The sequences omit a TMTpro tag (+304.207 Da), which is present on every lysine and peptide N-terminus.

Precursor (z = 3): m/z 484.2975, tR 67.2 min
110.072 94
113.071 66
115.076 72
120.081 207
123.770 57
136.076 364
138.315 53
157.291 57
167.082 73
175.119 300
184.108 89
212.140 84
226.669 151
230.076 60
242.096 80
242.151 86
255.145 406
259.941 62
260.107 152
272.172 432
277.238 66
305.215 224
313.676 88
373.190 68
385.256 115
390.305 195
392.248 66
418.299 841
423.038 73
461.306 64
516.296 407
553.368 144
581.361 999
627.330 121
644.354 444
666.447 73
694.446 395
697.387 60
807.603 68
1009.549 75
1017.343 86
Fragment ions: {"175.119": "y1", "272.172": "y2", "385.256": "y3", "516.296": "y4", "644.354": "y5", "418.299": "b1", "581.361": "b2", "694.446": "b3", "255.145": "y2-NH3", "627.330": "y5-NH3", "390.305": "a1", "553.368": "a2", "666.447": "a3", "242.151": "int. IQ", "260.107": "int. QM", "373.190": "int. IQM", "136.076": "imm. Y", "305.215": "whole tag"}
Candidates, best first: {"LYLIQMIPR": "99%"}
Modified residues: only the fixed ones; Monoisotopic mass: 1449.8702 Da; Precursor error: +0.3 ppm; Matched intensity: 76%; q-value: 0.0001; Protein's organism: Homo sapiens; Neutral mass: 1449.871 Da; Order taken from the database: none

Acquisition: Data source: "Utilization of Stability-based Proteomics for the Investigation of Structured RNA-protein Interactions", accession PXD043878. Source species: Homo sapiens. Recorded for this sample: strain: LNCaP; material: nuclear lysate. Digestion protease: trypsin. The measurements used Orbitrap Exploris 480 as the mass spectrometer and HCD for fragmentation.